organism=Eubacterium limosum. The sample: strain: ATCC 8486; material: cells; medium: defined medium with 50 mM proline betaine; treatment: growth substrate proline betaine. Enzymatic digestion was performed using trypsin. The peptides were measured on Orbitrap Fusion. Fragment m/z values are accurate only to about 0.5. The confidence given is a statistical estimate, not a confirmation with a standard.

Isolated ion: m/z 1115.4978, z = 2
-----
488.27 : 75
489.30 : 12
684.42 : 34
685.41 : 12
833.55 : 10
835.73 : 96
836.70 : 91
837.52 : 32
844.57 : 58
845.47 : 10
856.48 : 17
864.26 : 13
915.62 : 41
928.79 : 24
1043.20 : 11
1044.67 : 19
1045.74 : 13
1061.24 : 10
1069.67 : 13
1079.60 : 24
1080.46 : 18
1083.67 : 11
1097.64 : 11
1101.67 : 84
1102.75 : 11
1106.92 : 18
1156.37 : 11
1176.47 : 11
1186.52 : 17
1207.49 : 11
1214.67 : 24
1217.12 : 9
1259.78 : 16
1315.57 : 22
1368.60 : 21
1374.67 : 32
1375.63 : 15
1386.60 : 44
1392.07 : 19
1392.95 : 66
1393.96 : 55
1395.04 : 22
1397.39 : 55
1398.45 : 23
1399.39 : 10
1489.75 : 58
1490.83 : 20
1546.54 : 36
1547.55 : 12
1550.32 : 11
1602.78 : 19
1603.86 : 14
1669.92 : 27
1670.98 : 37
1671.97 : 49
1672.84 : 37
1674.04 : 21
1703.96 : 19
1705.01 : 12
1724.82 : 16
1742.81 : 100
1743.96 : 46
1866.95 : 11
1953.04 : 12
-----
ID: M(+15.99)SEYTLDC(+57.02)LGEAC(+57.02)PVPLMK 99%
Monoisotopic mass: 2228.9826 Da
Precursor error: -0.7 ppm
Explained intensity: 52%
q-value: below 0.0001
Residues whose order the peaks leave open: M1-E3, P14-V15, P16-L17, M18-K19
Fragment assignments: 488.27 y4, 489.30 y4 iso1, 684.42 y6, 685.41 y6 iso1, 844.57 y7, 845.47 y7 iso1, 856.48 b7, 915.62 y8, 1044.67 y9, 1045.74 y9 iso1, 1101.67 y10, 1102.75 y10 iso1, 1186.52 b10, 1214.67 y11, 1315.57 b11, 1368.60 b12-H2O, 1374.67 y12, 1375.63 y12 iso1, 1386.60 b12, 1489.75 y13, 1490.83 y13 iso1, 1546.54 b13, 1547.55 b13 iso1, 1602.78 y14, 1603.86 y14 iso1, 1703.96 y15, 1705.01 y15 iso1, 1724.82 b15-H2O, 1742.81 b15, 1743.96 b15 iso1, 1866.95 y16, 1953.04 b17